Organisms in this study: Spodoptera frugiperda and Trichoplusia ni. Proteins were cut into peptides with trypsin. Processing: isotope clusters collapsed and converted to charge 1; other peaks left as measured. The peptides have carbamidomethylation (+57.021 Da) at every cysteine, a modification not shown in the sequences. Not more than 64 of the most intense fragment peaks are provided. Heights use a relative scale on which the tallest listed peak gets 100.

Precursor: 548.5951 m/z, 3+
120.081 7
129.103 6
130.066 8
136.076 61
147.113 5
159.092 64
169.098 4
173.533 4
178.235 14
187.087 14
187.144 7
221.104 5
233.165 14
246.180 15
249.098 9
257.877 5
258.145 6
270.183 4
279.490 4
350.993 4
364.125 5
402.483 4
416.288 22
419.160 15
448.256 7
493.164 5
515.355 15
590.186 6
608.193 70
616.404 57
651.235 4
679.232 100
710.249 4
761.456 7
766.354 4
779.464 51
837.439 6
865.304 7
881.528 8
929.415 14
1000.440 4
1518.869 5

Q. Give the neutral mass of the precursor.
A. The m/z less the proton mass (1.00728), all multiplied by 3, is 1642.763 Da.

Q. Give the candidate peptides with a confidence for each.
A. [-17.0265]-QHDEDAWYTVGIVK
P(correct): 99%
Lower-ranked matches: none found

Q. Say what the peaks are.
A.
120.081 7 n/a
129.103 6 y1-H2O+
130.066 8 n/a
136.076 61 Imm-Y
147.113 5 y1+
159.092 64 Imm-W
169.098 4 n/a
173.533 4 n/a
178.235 14 n/a
187.087 14 n/a
187.144 7 n/a
221.104 5 a2+
233.165 14 n/a
246.180 15 y2+
249.098 9 b2+
257.877 5 n/a
258.145 6 internal TVG
270.183 4 internal VGI
279.490 4 n/a
350.993 4 n/a
364.125 5 b3+
402.483 4 n/a
416.288 22 y4+
419.160 15 n/a
448.256 7 n/a
493.164 5 b4+
515.355 15 y5+
590.186 6 b5-H2O+
608.193 70 b5+
616.404 57 y6+
651.235 4 a6+
679.232 100 b6+
710.249 4 n/a
761.456 7 y7-H2O+
766.354 4 n/a
779.464 51 y7+
837.439 6 n/a
865.304 7 b7+
881.528 8 n/a
929.415 14 n/a
1000.440 4 n/a
1518.869 5 n/a